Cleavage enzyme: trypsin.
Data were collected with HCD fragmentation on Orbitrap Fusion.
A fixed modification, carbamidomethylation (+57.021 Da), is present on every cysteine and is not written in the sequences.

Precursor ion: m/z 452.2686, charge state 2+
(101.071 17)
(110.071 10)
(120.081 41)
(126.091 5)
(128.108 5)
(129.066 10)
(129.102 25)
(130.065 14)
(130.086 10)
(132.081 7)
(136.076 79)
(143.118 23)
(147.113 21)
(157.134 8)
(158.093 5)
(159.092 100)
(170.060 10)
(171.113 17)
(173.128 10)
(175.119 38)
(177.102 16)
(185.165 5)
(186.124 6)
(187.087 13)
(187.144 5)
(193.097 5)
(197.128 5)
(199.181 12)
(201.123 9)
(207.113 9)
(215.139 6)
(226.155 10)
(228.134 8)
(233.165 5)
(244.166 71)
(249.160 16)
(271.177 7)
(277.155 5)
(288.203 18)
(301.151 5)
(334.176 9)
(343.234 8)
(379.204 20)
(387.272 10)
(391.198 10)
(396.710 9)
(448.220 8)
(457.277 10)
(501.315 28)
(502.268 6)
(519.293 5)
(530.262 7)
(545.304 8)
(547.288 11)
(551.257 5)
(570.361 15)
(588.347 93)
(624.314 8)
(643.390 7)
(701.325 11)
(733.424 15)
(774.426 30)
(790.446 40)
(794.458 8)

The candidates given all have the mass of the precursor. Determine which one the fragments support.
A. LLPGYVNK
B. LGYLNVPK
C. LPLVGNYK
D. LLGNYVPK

Pick B, LGYLNVPK.

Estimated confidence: 99%
Peak annotations: y1 at 147.113 | y2 at 244.166 | y3 at 343.234 | y4 at 457.277 | y5 at 570.361 | y6 at 733.424 | y7 at 790.446 | b2 at 171.113 | b3 at 334.176 | y1-H2O at 129.102 | y1-NH3 at 130.086 | y2-H2O at 226.155 | a2 at 143.118 | YLN internal at 391.198 | GYLN internal at 448.220 | imm(Y) at 136.076